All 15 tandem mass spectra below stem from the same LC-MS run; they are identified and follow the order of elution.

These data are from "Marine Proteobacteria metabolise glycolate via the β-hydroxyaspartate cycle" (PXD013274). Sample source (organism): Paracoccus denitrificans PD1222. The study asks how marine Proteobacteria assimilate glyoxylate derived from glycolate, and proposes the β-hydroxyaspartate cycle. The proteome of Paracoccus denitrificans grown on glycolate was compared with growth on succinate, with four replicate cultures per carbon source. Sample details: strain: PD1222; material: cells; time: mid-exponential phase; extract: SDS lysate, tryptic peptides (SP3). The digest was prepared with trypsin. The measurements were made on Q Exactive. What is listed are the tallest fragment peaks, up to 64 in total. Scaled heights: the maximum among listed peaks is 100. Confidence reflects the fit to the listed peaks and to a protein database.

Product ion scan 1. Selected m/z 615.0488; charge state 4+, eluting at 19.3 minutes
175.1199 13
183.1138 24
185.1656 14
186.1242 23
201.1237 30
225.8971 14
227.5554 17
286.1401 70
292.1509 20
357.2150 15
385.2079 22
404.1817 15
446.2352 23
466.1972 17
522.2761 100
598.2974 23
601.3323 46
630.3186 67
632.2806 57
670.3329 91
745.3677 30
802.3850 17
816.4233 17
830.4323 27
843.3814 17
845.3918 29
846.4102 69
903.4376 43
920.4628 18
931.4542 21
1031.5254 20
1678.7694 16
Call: SRVC(+57.02)ELTGKGPMSGNNVSHANNK - 90%
Bond coverage: 9 of 22 | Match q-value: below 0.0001 | Stretches of unproven order: S1-E5, G10-N16, A20-K23
Ions assigned: 446.24 -> y4; 292.15 -> y5(2+); 670.33 -> y6; 385.21 -> y7(2+); 632.28 -> b5; 745.37 -> b6; 846.41 -> b7; 903.44 -> b8; 1031.53 -> b9

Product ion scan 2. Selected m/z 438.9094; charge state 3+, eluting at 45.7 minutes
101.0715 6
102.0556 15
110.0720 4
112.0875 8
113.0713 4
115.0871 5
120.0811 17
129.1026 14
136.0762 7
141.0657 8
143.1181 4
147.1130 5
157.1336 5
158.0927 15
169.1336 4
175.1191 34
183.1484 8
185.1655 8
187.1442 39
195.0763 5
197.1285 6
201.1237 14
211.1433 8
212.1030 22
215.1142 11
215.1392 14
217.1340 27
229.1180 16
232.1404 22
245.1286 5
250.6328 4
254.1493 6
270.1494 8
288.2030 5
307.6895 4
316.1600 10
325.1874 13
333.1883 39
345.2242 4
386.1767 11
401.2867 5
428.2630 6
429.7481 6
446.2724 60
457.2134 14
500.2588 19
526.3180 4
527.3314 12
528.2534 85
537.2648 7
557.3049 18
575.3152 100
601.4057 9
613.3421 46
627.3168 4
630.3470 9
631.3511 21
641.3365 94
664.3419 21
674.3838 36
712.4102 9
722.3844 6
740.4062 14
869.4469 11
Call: GRGDAALVELTGR - 99%
Bond coverage: 9 of 12 | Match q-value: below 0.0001 | Stretches of unproven order: G1-D4
Ions assigned: 175.12 -> y1; 232.14 -> y2; 333.19 -> y3; 446.27 -> y4; 575.32 -> y5; 674.38 -> y6; 386.18 -> b4; 457.21 -> b5; 528.25 -> b6; 641.34 -> b7; 740.41 -> b8; 869.45 -> b9; 158.09 -> y1-NH3; 215.11 -> y2-NH3; 316.16 -> y3-NH3; 428.26 -> y4-H2O; 557.30 -> y5-H2O; 500.26 -> a6; 613.34 -> a7; 712.41 -> a8; 187.14 -> LT-CO internal; 197.13 -> LT-H2O internal; 201.12 -> VE-CO internal; 215.14 -> LT internal; 229.12 -> VE internal; 102.06 -> imm(E); 112.09 -> imm(R-NH3)

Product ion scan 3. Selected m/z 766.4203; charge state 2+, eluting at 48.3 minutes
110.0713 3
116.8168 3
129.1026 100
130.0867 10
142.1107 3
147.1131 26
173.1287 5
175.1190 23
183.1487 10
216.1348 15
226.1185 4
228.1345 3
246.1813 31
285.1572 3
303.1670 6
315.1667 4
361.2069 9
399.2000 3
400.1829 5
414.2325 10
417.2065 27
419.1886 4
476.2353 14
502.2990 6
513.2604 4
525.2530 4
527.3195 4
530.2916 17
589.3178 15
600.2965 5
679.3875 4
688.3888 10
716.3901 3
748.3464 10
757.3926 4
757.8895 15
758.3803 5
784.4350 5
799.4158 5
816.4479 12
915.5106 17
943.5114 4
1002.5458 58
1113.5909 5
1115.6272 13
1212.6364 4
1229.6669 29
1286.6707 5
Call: SSKNISVQVIDDVK - 99%
Bond coverage: 12 of 13 | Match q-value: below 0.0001 | Stretches of unproven order: none
Ions assigned: 147.11 -> y1; 246.18 -> y2; 361.21 -> y3; 476.24 -> y4; 589.32 -> y5; 688.39 -> y6; 816.45 -> y7; 915.51 -> y8; 1002.55 -> y9; 1115.63 -> y10; 1229.67 -> y11; 679.39 -> y12(2+); 303.17 -> b3; 417.21 -> b4; 530.29 -> b5; 716.39 -> b7; 943.51 -> b9; 1286.67 -> b12; 129.10 -> y1-H2O; 130.09 -> y1-NH3; 799.42 -> y7-NH3; 1212.64 -> y11-NH3; 285.16 -> b3-H2O; 399.20 -> b4-H2O; 400.18 -> b4-NH3; 513.26 -> b5-NH3; 600.30 -> b6-NH3; 502.30 -> a5; 216.13 -> SK internal; 228.13 -> NI internal; 315.17 -> NIS internal; 414.23 -> NISV internal

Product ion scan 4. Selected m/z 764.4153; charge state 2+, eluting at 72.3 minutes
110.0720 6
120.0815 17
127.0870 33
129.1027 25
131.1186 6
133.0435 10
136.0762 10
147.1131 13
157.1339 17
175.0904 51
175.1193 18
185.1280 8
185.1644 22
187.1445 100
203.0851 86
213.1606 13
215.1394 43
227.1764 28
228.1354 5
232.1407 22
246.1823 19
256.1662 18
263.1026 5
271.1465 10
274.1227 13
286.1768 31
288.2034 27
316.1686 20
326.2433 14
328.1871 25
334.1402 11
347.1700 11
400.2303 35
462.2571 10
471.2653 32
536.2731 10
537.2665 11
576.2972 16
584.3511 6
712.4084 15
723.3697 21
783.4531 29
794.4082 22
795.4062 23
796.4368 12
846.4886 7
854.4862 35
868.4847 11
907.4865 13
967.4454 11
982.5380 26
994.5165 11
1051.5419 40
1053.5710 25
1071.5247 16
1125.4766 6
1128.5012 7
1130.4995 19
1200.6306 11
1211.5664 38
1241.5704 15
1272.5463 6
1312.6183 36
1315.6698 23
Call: VLDFAQAAQIAPQR - 99%
Bond coverage: 11 of 13 | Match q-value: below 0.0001 | Stretches of unproven order: V1-L2, P12-Q13
Ions assigned: 175.12 -> y1; 400.23 -> y3; 471.27 -> y4; 584.35 -> y5; 712.41 -> y6; 783.45 -> y7; 854.49 -> y8; 982.54 -> y9; 1053.57 -> y10; 1200.63 -> y11; 1315.67 -> y12; 213.16 -> b2; 328.19 -> b3; 185.16 -> a2; 334.14 -> DFA internal; 347.17 -> FAQ internal; 120.08 -> imm(F)

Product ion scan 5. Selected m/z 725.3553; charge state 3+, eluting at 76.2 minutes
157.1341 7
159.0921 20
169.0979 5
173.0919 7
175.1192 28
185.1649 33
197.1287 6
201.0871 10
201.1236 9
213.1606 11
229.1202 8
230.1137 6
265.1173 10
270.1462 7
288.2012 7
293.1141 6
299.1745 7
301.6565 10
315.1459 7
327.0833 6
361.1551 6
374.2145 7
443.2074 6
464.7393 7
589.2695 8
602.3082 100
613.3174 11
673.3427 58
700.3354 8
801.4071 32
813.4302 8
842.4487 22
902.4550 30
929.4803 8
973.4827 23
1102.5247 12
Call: WQQGISLC(+57.02)VEATQAPMAQR - 99%
Bond coverage: 13 of 18 | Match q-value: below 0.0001 | Stretches of unproven order: W1-Q2, G4-I5, C8-V9, P15-M16, A17-Q18
Ions assigned: 175.12 -> y1; 374.21 -> y3; 602.31 -> y5; 301.66 -> y5(2+); 673.34 -> y6; 801.41 -> y7; 902.46 -> y8; 973.48 -> y9; 1102.52 -> y10; 315.15 -> b2; 443.21 -> b3; 613.32 -> b5; 700.34 -> b6; 813.43 -> b7; 169.10 -> AP internal; 173.09 -> AT internal; 201.09 -> EA internal; 201.12 -> IS internal; 229.12 -> VE internal; 230.11 -> TQ internal; 361.16 -> SLC(+57.02) internal; 159.09 -> imm(W)

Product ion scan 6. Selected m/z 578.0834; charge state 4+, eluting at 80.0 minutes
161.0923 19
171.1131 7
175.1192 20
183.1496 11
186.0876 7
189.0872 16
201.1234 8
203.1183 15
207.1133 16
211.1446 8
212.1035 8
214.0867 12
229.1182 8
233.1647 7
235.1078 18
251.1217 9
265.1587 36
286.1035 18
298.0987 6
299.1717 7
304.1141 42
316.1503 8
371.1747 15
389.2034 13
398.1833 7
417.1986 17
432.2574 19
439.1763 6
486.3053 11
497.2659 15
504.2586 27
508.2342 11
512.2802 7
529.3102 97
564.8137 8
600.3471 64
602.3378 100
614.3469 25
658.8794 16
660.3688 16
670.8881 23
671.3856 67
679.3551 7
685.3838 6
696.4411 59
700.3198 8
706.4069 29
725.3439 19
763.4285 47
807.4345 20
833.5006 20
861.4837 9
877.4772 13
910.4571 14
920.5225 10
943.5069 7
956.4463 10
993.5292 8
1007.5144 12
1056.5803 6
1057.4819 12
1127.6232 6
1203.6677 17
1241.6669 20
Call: GVKPTIDRNFVIANIAAPSGLR - 90%
Bond coverage: 10 of 21 | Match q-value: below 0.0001 | Stretches of unproven order: G1-F10, S19-L21
Ions assigned: 175.12 -> y1; 432.26 -> y4; 529.31 -> y5; 265.16 -> y5(2+); 600.35 -> y6; 671.39 -> y7; 564.81 -> b10(2+); 614.35 -> b11(2+); 670.89 -> b12(2+); 706.41 -> b13(2+); 763.43 -> b14(2+); 512.28 -> y5-NH3; 299.17 -> IAN internal
Further peaks fit a co-eluting peptide: TSDLIPLC(+57.02)HPLPITR, charge 3, m/z 578.32; its peaks: 189.09 -> b2; 304.11 -> b3; 417.20 -> b4; 486.31 -> y4; 696.44 -> y6; 833.50 -> y7; 993.53 -> y8; 1203.67 -> y10

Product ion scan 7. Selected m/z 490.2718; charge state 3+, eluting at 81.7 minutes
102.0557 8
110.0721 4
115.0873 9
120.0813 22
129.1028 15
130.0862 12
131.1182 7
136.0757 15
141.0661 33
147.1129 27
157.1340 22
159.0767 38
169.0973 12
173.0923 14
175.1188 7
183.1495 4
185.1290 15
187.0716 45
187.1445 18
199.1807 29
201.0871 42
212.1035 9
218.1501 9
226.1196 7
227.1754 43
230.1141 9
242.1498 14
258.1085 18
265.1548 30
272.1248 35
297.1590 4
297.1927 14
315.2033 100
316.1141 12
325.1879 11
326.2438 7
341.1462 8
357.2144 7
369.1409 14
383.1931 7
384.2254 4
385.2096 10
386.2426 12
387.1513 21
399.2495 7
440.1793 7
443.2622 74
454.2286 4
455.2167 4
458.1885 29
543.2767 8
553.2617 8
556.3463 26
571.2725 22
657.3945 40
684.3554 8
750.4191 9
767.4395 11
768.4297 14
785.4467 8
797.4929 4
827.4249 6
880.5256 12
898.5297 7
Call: ADAEAILQTIGAPAK - 99%
Bond coverage: 13 of 14 | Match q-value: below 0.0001 | Stretches of unproven order: A1-D2
Ions assigned: 147.11 -> y1; 218.15 -> y2; 315.20 -> y3; 386.24 -> y4; 443.26 -> y5; 556.35 -> y6; 657.39 -> y7; 785.45 -> y8; 898.53 -> y9; 187.07 -> b2; 258.11 -> b3; 387.15 -> b4; 458.19 -> b5; 571.27 -> b6; 684.36 -> b7; 129.10 -> y1-H2O; 130.09 -> y1-NH3; 297.19 -> y3-H2O; 767.44 -> y8-H2O; 768.43 -> y8-NH3; 384.23 -> y8-H2O(2+); 880.53 -> y9-H2O; 369.14 -> b4-H2O; 440.18 -> b5-H2O; 553.26 -> b6-H2O; 159.08 -> a2; 230.11 -> a3; 543.28 -> a6; 157.13 -> AI-CO internal; 169.10 -> AP internal; 173.09 -> AE-CO internal; 185.13 -> AI internal; 199.18 -> IL-CO internal; 201.09 -> AE internal; 226.12 -> GAP internal; 227.18 -> IL internal; 242.15 -> LQ internal; 272.12 -> AEA internal; 316.11 -> DAE internal; 385.21 -> AEAI internal; 102.06 -> imm(E)

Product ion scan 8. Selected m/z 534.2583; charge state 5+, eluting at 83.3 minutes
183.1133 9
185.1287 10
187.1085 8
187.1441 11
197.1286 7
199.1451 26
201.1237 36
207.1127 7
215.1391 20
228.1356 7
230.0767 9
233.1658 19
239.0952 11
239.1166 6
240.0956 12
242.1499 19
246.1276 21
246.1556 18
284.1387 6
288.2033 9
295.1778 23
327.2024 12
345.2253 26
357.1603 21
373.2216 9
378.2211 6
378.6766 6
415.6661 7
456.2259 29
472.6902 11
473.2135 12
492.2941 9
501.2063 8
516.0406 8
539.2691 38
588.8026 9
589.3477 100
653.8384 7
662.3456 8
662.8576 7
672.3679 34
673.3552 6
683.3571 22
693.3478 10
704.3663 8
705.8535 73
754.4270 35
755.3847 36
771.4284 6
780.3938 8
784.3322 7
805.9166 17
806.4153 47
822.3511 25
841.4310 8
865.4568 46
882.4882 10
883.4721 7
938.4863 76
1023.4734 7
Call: GGDDRPWC(+57.02)LTVSFTHPHDPFVAR - 99%
Bond coverage: 16 of 22 | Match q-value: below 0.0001 | Stretches of unproven order: G1-D3, D4-R5, P6-W7, T14-H15, A22-R23
Ions assigned: 246.16 -> y2; 345.23 -> y3; 492.29 -> y4; 589.35 -> y5; 295.18 -> y5(2+); 704.37 -> y6; 841.43 -> y7; 938.49 -> y8; 588.80 -> y10(2+); 662.35 -> y11(2+); 705.85 -> y12(2+); 755.38 -> y13(2+); 805.92 -> y14(2+); 230.08 -> b3; 501.21 -> b5; 784.33 -> b7; 472.69 -> b8(2+); 473.21 -> a5; 183.11 -> TV-H2O internal; 187.11 -> VS internal; 187.14 -> LT-CO internal; 197.13 -> LT-H2O internal; 201.12 -> TV internal; 215.14 -> LT internal; 239.12 -> TH internal; 284.14 -> PW internal

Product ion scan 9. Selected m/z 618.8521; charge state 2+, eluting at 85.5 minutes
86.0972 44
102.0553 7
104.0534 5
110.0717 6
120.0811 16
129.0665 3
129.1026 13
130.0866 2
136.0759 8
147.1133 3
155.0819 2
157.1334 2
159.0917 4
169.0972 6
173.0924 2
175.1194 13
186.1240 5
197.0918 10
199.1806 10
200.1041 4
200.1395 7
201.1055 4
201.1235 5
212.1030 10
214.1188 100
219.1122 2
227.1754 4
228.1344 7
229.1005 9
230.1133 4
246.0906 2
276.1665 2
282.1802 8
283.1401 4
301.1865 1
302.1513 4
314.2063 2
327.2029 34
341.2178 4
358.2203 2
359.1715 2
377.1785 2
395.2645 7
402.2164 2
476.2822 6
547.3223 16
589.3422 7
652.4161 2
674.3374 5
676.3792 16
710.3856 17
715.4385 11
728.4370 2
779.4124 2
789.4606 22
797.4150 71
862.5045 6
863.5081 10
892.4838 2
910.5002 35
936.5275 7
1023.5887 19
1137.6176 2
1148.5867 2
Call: VNLLSYASLTR - 99%
Bond coverage: 9 of 10 | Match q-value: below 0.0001 | Stretches of unproven order: S8-L9
Ions assigned: 175.12 -> y1; 276.17 -> y2; 476.28 -> y4; 547.32 -> y5; 710.39 -> y6; 797.42 -> y7; 910.50 -> y8; 1023.59 -> y9; 1137.62 -> y10; 214.12 -> b2; 327.20 -> b3; 779.41 -> y7-H2O; 892.48 -> y8-H2O; 197.09 -> b2-NH3; 186.12 -> a2; 199.18 -> LL-CO internal; 200.14 -> NL-CO internal; 201.12 -> LS internal; 227.18 -> LL internal; 228.13 -> NL internal; 314.21 -> LLS internal; 341.22 -> NLL internal; 86.10 -> imm(L/I); 136.08 -> imm(Y)

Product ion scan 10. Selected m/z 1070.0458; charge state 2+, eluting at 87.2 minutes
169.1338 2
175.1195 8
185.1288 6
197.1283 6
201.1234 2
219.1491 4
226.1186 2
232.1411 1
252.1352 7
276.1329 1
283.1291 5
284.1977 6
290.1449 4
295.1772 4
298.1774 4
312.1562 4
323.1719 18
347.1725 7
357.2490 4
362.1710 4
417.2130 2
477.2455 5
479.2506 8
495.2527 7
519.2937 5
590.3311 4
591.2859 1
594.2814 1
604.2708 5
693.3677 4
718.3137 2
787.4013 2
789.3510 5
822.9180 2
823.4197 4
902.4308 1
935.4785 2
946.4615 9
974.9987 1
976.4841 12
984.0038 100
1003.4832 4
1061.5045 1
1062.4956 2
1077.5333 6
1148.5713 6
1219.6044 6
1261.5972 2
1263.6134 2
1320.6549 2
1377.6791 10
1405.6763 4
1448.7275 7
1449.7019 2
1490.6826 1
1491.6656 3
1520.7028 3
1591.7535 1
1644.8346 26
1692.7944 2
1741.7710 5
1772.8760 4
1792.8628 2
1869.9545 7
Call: ATPPGAPVAGGFLTIANGGAEDR - 99%
Bond coverage: 14 of 22 | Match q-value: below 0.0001 | Stretches of unproven order: A1-T2, G5-A6, P7-V8, G11-L13, G18-E21
Ions assigned: 175.12 -> y1; 290.14 -> y2; 604.27 -> y6; 718.31 -> y7; 789.35 -> y8; 902.43 -> y9; 1003.48 -> y10; 1320.65 -> y13; 1377.68 -> y14; 1448.73 -> y15; 1644.83 -> y17; 822.92 -> y17(2+); 1772.88 -> y19; 1869.95 -> y20; 935.48 -> y20(2+); 984.00 -> y21(2+); 495.25 -> b6; 975.00 -> y21-H2O(2+); 252.14 -> b3-H2O; 477.25 -> b6-H2O; 169.13 -> PV-CO internal; 185.13 -> IA internal; 197.13 -> PV internal; 226.12 -> PGA internal; 323.17 -> PPGA internal; 519.29 -> PPGAPV internal; 823.42 -> y17(2+) 13C

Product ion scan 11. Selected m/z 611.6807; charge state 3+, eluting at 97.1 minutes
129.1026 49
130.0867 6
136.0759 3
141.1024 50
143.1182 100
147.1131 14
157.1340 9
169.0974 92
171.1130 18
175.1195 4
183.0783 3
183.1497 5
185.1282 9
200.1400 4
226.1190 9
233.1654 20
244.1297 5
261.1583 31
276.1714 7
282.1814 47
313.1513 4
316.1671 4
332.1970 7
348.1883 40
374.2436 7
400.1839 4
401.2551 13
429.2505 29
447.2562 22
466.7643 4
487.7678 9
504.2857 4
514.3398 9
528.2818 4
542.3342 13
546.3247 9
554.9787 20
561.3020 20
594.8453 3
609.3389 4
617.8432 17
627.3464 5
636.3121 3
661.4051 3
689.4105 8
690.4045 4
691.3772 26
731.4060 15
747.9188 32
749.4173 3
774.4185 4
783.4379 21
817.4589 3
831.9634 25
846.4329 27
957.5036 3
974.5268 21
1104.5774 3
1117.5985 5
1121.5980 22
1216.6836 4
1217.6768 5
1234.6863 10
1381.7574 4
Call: GIPALFLFKDGQVVSNK - 99%
Bond coverage: 14 of 16 | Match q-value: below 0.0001 | Stretches of unproven order: G1-I2, G11-Q12
Ions assigned: 147.11 -> y1; 261.16 -> y2; 348.19 -> y3; 447.26 -> y4; 546.32 -> y5; 731.41 -> y7; 846.43 -> y8; 974.53 -> y9; 487.77 -> y9(2+); 1121.60 -> y10; 561.30 -> y10(2+); 1234.69 -> y11; 617.84 -> y11(2+); 1381.76 -> y12; 691.38 -> y12(2+); 747.92 -> y13(2+); 783.44 -> y14(2+); 831.96 -> y15(2+); 554.98 -> y15(3+); 171.11 -> b2; 129.10 -> y1-H2O; 130.09 -> y1-NH3; 244.13 -> y2-NH3; 429.25 -> y4-H2O; 957.50 -> y9-NH3; 1104.58 -> y10-NH3; 143.12 -> a2; 141.10 -> PA-CO internal; 157.13 -> AL-CO internal; 169.10 -> PA internal; 185.13 -> AL internal; 276.17 -> FK internal; 282.18 -> IPA internal; 332.20 -> ALF internal; 374.24 -> LFL internal; 400.18 -> DGQV internal; 504.29 -> LFKD internal; 542.33 -> PALFL internal

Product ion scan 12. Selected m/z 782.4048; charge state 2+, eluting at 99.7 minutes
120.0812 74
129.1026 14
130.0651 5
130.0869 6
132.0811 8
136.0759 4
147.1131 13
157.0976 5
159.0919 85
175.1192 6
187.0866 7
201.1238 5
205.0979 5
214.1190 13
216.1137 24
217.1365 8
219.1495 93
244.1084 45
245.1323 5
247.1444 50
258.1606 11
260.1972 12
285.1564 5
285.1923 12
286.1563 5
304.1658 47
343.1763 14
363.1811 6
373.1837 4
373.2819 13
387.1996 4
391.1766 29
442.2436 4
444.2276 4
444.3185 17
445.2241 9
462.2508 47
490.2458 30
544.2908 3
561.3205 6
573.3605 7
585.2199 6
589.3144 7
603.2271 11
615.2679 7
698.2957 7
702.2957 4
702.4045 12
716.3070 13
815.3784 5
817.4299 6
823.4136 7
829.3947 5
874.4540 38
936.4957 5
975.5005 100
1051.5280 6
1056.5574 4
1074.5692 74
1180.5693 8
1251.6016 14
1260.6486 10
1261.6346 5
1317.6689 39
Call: VFGWVTGDEEALLK - 99%
Bond coverage: 12 of 13 | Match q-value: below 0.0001 | Stretches of unproven order: V1-F2
Ions assigned: 147.11 -> y1; 260.20 -> y2; 373.28 -> y3; 444.32 -> y4; 573.36 -> y5; 702.40 -> y6; 817.43 -> y7; 874.45 -> y8; 975.50 -> y9; 1074.57 -> y10; 1260.65 -> y11; 1317.67 -> y12; 247.14 -> b2; 304.17 -> b3; 490.25 -> b4; 589.31 -> b5; 129.10 -> y1-H2O; 130.09 -> y1-NH3; 1056.56 -> y10-H2O; 286.16 -> b3-H2O; 219.15 -> a2; 462.25 -> a4; 561.32 -> a5; 201.12 -> VT internal; 205.10 -> FG internal; 216.11 -> GW-CO internal; 244.11 -> GW internal; 343.18 -> GWV internal; 391.18 -> FGW internal; 444.23 -> GWVT internal; 120.08 -> imm(F); 159.09 -> imm(W)
Further peaks fit a co-eluting peptide: VGGVAEDLSWEVFR, charge 2, m/z 782.39; its peaks: 157.10 -> b2; 175.12 -> y1; 214.12 -> b3; 823.41 -> y6; 936.50 -> y7; 1051.53 -> y8; 1180.57 -> y9; 1251.60 -> y10

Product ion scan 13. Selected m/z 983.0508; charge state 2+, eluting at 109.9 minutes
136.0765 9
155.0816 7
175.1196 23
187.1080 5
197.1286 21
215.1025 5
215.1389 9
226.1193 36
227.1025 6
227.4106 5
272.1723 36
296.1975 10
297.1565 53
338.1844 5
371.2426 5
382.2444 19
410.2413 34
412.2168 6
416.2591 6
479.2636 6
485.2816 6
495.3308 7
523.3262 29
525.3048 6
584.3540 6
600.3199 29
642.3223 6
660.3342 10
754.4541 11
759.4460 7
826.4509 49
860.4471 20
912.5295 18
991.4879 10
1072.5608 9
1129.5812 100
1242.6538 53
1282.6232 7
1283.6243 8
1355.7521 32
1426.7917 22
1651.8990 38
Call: LTVPGAALLGC(+57.02)SAGLVNVPR - 99%
Bond coverage: 14 of 19 | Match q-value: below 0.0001 | Stretches of unproven order: L1-T2, P4-A6, S12-A13, G14-L15
Ions assigned: 175.12 -> y1; 272.17 -> y2; 371.24 -> y3; 485.28 -> y4; 584.35 -> y5; 754.45 -> y7; 912.53 -> y9; 1072.56 -> y10; 1129.58 -> y11; 1242.65 -> y12; 1355.75 -> y13; 1426.79 -> y14; 1651.90 -> y17; 826.45 -> y17(2+); 215.14 -> b2; 197.13 -> b2-H2O; 296.20 -> b3-H2O; 155.08 -> PG internal; 226.12 -> PGA internal; 297.16 -> PGAA internal; 410.24 -> VNVP internal; 523.33 -> PGAALL internal

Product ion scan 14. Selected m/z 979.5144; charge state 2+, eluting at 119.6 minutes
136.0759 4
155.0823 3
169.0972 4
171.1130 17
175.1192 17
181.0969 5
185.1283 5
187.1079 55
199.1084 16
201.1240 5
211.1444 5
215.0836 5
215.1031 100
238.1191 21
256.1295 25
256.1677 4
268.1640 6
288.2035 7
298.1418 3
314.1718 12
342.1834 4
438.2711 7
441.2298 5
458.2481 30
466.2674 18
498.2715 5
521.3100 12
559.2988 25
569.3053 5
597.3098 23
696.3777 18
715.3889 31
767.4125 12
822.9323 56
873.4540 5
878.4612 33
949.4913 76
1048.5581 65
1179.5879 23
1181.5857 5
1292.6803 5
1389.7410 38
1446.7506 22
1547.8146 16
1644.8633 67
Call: DVVPTGPLMVAYGVTPWR - 99%
Bond coverage: 14 of 17 | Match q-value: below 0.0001 | Stretches of unproven order: D1-V2, G13-V14, P16-W17
Ions assigned: 175.12 -> y1; 458.25 -> y3; 559.30 -> y4; 715.39 -> y6; 878.46 -> y7; 949.49 -> y8; 1048.56 -> y9; 1179.59 -> y10; 1292.68 -> y11; 1389.74 -> y12; 1446.75 -> y13; 1547.81 -> y14; 1644.86 -> y15; 822.93 -> y15(2+); 215.10 -> b2; 314.17 -> b3; 441.23 -> y3-NH3; 187.11 -> a2; 155.08 -> GP internal; 171.11 -> VA internal; 181.10 -> PT-H2O internal; 199.11 -> PT internal; 201.12 -> VT internal; 211.14 -> PL internal; 238.12 -> PTG-H2O internal; 256.13 -> PTG internal; 268.16 -> GPL internal; 342.18 -> PLM internal; 466.27 -> PTGPL internal; 597.31 -> PTGPLM internal; 136.08 -> imm(Y)

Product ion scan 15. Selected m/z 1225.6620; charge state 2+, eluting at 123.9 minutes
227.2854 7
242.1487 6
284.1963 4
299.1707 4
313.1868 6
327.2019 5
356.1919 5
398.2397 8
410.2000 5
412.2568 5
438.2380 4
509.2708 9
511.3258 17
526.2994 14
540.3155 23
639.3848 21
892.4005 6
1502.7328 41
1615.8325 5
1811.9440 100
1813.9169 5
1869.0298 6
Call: VAIQAGVPVIPATEVLGEDMEAIK - 90%
Bond coverage: 7 of 23 | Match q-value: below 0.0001 | Stretches of unproven order: V1-I3, A5-G6, P8-V9, P11-L16, G17-K24
Ions assigned: 892.40 -> y8; 1502.73 -> y14; 1615.83 -> y15; 1811.94 -> y17; 284.20 -> b3; 412.26 -> b4; 540.32 -> b6; 639.38 -> b7; 242.15 -> IQ internal; 313.19 -> AIQ internal; 356.19 -> QAGV internal